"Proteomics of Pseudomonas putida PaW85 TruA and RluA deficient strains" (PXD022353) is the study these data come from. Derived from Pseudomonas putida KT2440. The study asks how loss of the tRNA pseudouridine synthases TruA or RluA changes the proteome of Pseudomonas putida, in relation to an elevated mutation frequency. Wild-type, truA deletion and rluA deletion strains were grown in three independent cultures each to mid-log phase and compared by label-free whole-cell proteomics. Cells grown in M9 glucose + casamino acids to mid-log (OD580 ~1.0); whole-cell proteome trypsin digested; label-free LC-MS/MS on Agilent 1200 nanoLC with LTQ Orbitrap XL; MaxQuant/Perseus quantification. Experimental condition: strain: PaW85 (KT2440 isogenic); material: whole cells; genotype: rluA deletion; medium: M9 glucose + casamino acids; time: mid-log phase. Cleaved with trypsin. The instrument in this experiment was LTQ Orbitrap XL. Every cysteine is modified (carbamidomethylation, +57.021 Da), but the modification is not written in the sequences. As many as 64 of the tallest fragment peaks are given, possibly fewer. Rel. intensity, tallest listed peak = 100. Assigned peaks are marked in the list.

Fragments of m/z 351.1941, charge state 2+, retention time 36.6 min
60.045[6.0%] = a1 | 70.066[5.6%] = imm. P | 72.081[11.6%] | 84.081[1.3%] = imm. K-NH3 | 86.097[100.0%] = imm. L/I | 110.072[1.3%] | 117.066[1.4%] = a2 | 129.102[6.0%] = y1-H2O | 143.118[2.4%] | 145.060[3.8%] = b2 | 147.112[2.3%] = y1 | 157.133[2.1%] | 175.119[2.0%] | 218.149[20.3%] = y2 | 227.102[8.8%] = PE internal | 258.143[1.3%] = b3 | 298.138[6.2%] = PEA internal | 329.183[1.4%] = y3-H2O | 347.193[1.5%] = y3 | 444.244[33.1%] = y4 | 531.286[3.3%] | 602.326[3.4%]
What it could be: {"SGIPEAK": "confident, 99%"}
Modifications: none | Formula: C30H52N8O11 | Calculated mass: 700.3756 Da | Precursor error: -2.7 ppm | Intensity explained: 88% | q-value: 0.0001 | Protein match: Probable malate:quinone oxidoreductase 2 (mqo2, Q88NF9) | Species: Pseudomonas putida | Observed mass: 700.374 Da